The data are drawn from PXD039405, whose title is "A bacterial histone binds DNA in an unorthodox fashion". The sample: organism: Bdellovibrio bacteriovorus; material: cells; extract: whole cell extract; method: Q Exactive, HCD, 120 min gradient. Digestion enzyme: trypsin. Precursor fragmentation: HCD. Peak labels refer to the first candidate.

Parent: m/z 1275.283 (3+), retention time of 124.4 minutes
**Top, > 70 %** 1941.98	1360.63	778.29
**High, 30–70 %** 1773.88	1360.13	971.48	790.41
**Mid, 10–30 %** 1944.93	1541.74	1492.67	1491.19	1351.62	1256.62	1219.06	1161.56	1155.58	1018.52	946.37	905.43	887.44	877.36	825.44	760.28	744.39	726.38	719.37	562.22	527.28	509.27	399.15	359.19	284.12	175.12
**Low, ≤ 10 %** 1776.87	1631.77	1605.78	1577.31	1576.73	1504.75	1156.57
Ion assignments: 175.12 = y1 | 719.37 = y6 | 790.41 = y7 | 905.43 = y8 | 1018.52 = y9 | 1155.58 = y10 | 1256.62 = y11 | 1504.75 = y13 | 1605.78 = y14 | 1773.88 = y16 | 887.44 = y16 2+ | 1941.98 = y18 | 971.48 = y18 2+ | 1360.13 = y25 2+ | 1491.19 = y27 2+ | 359.19 = b4 | 744.39 = b8 | 1351.62 = y25-NH3 2+ | 1631.77 = y30-NH3 2+ | 527.28 = b6-H2O | 726.38 = b8-H2O | 825.44 = b9-H2O | 284.12 = internal PAD | 399.15 = internal PADD | 562.22 = internal PADDY | 1360.63 = y25 2+ isotope
Putative peptide: GSITSVQAVYVPADDYTDPAPATTFTHLDATTNLDR
Assignment confidence: high, 90%
Mods: none
Elemental formula: C167H255N43O60
Species: Bdellovibrio bacteriovorus
Measured neutral mass: 3822.827 Da
Residues whose order the peaks leave open: G1-T4, S5-A8, Y10-V11, P12-D18, P19-A20, P21-A22, T24-F25, T31-D35